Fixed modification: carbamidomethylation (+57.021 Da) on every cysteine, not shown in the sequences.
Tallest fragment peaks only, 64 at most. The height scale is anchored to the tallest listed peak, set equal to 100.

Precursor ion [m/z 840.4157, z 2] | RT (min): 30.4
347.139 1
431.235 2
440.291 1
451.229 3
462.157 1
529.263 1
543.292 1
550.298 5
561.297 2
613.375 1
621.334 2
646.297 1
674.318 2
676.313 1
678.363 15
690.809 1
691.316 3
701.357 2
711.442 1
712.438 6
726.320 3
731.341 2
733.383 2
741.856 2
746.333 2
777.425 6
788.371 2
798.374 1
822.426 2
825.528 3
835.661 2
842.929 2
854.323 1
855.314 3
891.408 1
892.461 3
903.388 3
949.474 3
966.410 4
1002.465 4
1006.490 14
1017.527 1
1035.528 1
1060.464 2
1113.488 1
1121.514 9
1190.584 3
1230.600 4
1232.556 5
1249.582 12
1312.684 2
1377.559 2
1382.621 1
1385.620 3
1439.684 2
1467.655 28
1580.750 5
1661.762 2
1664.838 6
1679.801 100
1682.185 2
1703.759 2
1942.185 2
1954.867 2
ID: VISMQDGGDVGAVFER - 0.99
Mods: none
Monoisotopic mass: 1678.7985 Da
Precursor error: +10.9 ppm
Explained intensity: 72%
Bonds covered: 13 of 15
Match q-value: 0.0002
Precursor neutral mass: 1678.817 Da
Fragment assignments: parent (1679.801), y14 (1467.655), y6 (678.363), y10 (1006.490), y12 (1249.582), y11 (1121.514), y7 (777.425), y12-NH3 (1232.556), y4 (550.298), y15 (1580.750), b10 (1002.465), b9 (903.388), y9 (949.474), y8 (892.461), y3 (451.229), b4 (431.235), b6 (674.318), b7 (731.341), y5 (621.334), b8 (788.371), internal SMQ (347.139), y13^2 (690.809), b12-NH3 (1113.488)

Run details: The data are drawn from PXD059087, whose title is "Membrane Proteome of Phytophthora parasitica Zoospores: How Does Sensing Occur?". The origin of the sample is Phytophthora nicotianae. Sample conditions: material: zoospore flagella membrane fraction; time: zoospore stage; medium: V8 liquid medium, then 2% water agar for 7 days, zoospores released in water; extract: membrane-enriched (Mem-PER), SDS-PAGE gel band in-gel tryptic digest. The peptides come from proteins digested with trypsin. Instrument of acquisition: timsTOF Pro.